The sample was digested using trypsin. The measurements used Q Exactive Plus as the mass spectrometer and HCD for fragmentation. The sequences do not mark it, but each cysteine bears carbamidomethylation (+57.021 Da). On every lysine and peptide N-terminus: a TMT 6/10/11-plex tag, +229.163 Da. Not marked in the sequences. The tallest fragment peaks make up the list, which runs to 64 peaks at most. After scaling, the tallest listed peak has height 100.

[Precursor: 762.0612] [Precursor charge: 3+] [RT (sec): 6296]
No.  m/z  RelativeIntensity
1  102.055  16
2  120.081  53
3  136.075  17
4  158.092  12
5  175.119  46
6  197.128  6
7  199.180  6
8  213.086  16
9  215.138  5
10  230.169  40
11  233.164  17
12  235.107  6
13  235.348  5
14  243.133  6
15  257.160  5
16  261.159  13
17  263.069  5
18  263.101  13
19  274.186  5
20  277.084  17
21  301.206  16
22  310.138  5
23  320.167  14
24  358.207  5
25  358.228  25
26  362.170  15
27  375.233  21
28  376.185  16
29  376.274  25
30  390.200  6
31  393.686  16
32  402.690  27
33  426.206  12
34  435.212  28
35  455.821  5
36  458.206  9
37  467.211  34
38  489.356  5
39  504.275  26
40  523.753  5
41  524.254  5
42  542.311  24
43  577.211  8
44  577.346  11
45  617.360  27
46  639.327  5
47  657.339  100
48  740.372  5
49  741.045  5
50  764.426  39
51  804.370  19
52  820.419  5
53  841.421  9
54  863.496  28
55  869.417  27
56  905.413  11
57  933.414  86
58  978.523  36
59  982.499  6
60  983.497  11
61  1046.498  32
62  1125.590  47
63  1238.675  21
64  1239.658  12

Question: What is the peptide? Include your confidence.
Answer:
1. AGPSDM[+15.9949]ELLFDVFLETVR 0.99

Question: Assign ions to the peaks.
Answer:
- 175.12: y(1)
- 274.19: y(2)
- 375.23: y(3)
- 504.28: y(4)
- 617.36: y(5)
- 764.43: y(6)
- 863.50: y(7)
- 978.52: y(8)
- 1125.59: y(9)
- 1238.68: y(10)
- 301.21: b(1)
- 358.23: b(2)
- 542.31: b(4)
- 657.34: b(5)
- 804.37: b(6)
- 933.41: b(7)
- 1046.50: b(8)
- 158.09: y(1)-NH3
- 257.16: y(2)-NH3
- 358.21: y(3)-NH3
- 639.33: b(5)-H2O
- 740.37: b(6)-CH4SO
- 869.42: b(7)-CH4SO
- 982.50: b(8)-CH4SO
- 215.14: int(EL-CO)
- 233.16: int(LF-CO)
- 235.11: int(FD-CO)
- 243.13: int(EL)
- 261.16: int(LF)
- 263.07: int(DM[+15.9949])
- 263.10: int(FD)
- 277.08: int(M[+15.9949]E)
- 362.17: int(FDV)
- 376.19: int(LFD)
- 390.20: int(FLE)
- 102.06: imm. E
- 120.08: imm. F
- 230.17: intact tag

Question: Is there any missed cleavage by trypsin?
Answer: Zero.

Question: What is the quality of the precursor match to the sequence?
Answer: Calculation gives m/z 762.0626, hence an error of -1.8 ppm.